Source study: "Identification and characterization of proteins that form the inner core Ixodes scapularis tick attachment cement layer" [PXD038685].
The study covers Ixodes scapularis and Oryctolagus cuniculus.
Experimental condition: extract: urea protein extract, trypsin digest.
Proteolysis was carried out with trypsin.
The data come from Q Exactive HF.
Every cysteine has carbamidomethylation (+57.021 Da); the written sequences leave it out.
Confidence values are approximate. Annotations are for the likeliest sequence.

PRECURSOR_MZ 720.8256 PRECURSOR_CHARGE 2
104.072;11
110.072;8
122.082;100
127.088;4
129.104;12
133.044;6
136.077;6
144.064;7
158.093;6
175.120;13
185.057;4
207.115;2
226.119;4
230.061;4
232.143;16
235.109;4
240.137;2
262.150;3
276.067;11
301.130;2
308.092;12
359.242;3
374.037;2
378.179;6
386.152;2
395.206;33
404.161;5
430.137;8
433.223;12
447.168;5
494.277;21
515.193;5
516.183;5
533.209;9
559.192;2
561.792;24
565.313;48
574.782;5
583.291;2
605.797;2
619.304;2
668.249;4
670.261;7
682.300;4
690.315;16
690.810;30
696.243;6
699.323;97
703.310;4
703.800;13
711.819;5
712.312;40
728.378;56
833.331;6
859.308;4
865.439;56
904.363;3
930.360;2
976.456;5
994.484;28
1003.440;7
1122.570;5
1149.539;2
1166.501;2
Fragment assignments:
* 110.072 = H immonium
* 133.044 = C(cam) immonium
* 136.077 = Y immonium
* 158.093 = y1-NH3
* 175.120 = y1
* 207.115 = int. YA-CO
* 232.143 = y2
* 235.109 = int. YA
* 301.130 = int. HY
* 378.179 = y3-NH3
* 395.206 = y3
* 433.223 = y7 2+
* 447.168 = b3
* 494.277 = y4
* 559.192 = b4-NH3
* 561.792 = y9 2+
* 565.313 = y5
* 619.304 = y10 2+
* 696.243 = b5-NH3
* 711.819 = prec-H2O 2+
* 712.312 = prec-NH3 2+
* 728.378 = y6
* 859.308 = b6-NH3
* 865.439 = y7
* 994.484 = y8
* 1122.570 = y9
Peptide: (carb)-CDKEHYAVYGR (weak) or CDK(carb)EHYAVYGR (very weak)